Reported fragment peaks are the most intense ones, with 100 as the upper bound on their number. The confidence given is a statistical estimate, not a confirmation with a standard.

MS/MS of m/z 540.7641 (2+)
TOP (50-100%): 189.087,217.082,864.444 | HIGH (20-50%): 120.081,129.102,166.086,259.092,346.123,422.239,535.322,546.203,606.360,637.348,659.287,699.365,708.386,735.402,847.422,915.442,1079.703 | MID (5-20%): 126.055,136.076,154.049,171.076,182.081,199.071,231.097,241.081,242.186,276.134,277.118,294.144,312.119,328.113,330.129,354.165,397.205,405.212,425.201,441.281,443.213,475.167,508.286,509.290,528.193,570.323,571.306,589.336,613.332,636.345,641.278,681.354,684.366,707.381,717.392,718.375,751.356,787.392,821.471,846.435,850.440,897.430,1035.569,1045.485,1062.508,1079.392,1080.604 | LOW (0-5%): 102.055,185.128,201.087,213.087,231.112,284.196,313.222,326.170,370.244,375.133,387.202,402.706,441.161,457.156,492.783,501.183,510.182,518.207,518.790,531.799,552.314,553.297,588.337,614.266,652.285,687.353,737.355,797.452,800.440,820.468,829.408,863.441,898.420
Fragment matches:
ion	m/z
y1	166.086
y2	294.144
y3	422.239
y4	535.322
y5	606.360
y6	735.402
y7	864.444
b2	217.082
b3	346.123
b4	475.167
b5	546.203
b6	659.287
b8	915.442
y2-H2O	276.134
y2-NH3	277.118
y3-NH3	405.212
y5-NH3	589.336
y6-H2O	717.392
y6-NH3	718.375
y7-H2O	846.435
y7-NH3	847.422
b2-H2O	199.071
b3-H2O	328.113
b4-H2O	457.156
b5-H2O	528.193
b6-H2O	641.278
b8-H2O	897.430
b8-NH3	898.420
a2	189.087
a5	518.207
internal AL	185.128
internal EA	201.087
internal LK	242.186
internal EEA-H2O	312.119
internal ALK	313.222
internal EEA	330.129
internal LKQ	370.244
internal ALKQ	441.281
E immonium	102.055
F immonium	120.081
ID: SEEEALKQF 99%
Molecular formula: C47H73N11O18
Theoretical neutral mass: 1079.5135 Da
Mass error: +0.1 ppm
Explained intensity: 61%
Backbone bonds with an ion: 7 of 8
Protein match: Phosphatidylinositol 4,5-bisphosphate 3-kinase catalytic subunit beta isoform (PIK3CB, P42338)
Position in protein: 1033-1041
Observed mass: 1079.514 Da
Residues the ladder does not order: S1-E2
Probable second peptide in the scan: EELAQGRLY/2 at m/z 539.78, with y1 182.081, b2 259.092, b4 443.213, y4 508.286, y5 636.345, y6 707.381, y7 820.468

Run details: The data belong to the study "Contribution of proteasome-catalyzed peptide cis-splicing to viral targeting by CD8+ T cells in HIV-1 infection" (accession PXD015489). The sample material stems from Homo sapiens. Cells lysed, HLA-I complexes immunoprecipitated with W6/32, peptides acid-eluted, RP-HPLC fractionated (odd/even pools without beta2-microglobulin), label-free LC-MS/MS on Orbitrap Fusion Lumos with de novo sequencing. Recorded for this sample: strain: C8166; material: T cell line cells; treatment: HIV-1 IIIB infection; extract: HLA class I-bound peptides (W6/32 immunoprecipitation). These peptides were analyzed without prior protease digestion. The mass spectrometer used for acquisition was Orbitrap Fusion Lumos.